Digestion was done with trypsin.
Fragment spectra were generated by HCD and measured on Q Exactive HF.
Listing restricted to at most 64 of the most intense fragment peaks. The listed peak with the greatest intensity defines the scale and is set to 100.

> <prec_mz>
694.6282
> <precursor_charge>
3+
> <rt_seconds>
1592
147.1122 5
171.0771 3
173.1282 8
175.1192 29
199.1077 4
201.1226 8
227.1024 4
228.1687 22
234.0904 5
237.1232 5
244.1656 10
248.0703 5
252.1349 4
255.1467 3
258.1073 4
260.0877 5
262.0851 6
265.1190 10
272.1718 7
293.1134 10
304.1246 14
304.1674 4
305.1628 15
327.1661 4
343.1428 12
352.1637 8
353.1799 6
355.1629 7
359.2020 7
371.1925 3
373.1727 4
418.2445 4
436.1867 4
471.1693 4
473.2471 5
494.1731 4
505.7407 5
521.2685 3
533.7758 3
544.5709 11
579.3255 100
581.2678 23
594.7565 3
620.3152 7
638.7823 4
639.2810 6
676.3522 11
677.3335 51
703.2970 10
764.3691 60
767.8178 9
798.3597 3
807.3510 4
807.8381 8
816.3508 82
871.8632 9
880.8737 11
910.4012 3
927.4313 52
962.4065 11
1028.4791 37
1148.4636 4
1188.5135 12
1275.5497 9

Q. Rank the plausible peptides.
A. GTYEPEEDWEEQREER (secure)

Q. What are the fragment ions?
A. y1 at 175.12; internal PEED at 471.17; y8++ at 581.27; y9++ at 638.78; y9++ isotope at 639.28; y10++ at 703.30; y11++ at 767.82; y12-H2O++ at 807.35; y12-NH3++ at 807.84; y12++ at 816.35; y13-H2O++ at 871.86; y13++ at 880.87; y14++ at 962.41

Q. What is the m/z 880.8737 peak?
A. The peak at m/z 880.8737 comes from y13++, that is, the last 13 residues (EPEEDWEEQREER), charge 2+.

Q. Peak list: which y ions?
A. y1, y8, y9, y10, y11, y12, y13 and y14.